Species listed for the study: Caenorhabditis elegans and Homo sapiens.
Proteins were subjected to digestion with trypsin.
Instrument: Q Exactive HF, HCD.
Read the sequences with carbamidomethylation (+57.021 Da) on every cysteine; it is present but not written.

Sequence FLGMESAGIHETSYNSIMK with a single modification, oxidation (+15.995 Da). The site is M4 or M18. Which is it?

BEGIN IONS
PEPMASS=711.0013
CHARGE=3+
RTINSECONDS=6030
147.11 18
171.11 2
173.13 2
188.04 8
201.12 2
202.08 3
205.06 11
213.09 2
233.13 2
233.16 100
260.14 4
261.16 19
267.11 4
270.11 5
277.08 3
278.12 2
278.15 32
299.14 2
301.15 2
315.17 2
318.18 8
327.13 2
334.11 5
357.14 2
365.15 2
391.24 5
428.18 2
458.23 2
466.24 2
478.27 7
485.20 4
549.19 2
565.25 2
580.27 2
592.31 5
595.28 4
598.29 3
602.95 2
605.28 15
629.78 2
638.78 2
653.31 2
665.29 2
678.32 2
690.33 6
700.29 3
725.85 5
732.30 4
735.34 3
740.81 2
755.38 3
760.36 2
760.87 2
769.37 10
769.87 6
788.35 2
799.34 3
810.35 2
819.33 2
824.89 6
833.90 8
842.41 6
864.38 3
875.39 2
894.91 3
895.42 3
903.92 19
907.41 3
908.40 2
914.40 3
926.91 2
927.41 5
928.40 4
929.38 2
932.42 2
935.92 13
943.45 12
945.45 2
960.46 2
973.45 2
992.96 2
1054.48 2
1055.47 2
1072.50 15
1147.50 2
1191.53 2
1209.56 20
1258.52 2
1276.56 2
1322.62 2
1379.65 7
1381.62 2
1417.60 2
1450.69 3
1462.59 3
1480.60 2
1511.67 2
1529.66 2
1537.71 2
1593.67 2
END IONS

The modified residue is M4: FLGM[+15.9949]ESAGIHETSYNSIMK. Ion(s) y2 at 278.15, y9 at 1072.50 and y10 at 1209.56: match for M4, no match for M18.

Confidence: 99%
Assignments: y1 147.11 | internal LG 171.11 | internal SI-CO 173.13 | internal SI 201.12 | internal NS 202.08 | internal GM[+15.9949] 205.06 | a2 233.16 | y2-H2O 260.14 | b2 261.16 | internal HE 267.11 | internal M[+15.9949]E 277.08 | y2 278.15 | internal NSI 315.17 | b3 318.18 | internal GM[+15.9949]E 334.11 | internal SYN 365.15 | y3 391.24 | y4 478.27 | y5 592.31 | y10++ 605.28 | y11-NH3++ 653.31 | y12++ 690.33 | y13++ 725.85 | y6 755.38 | y14-H2O++ 760.36 | y14-NH3++ 760.87 | y14++ 769.37 | y15-H2O++ 824.89 | y15++ 833.90 | y7 842.41 | y17-CH4SO++ 903.92 | y16++ 907.41 | y17-H2O++ 926.91 | b17++ 927.41 | y17++ 935.92 | y8 943.45 | y9-H2O 1054.48 | y9-NH3 1055.47 | y9 1072.50 | y10-H2O 1191.53 | y10 1209.56 | y12 1379.65 | y13 1450.69 | y14 1537.71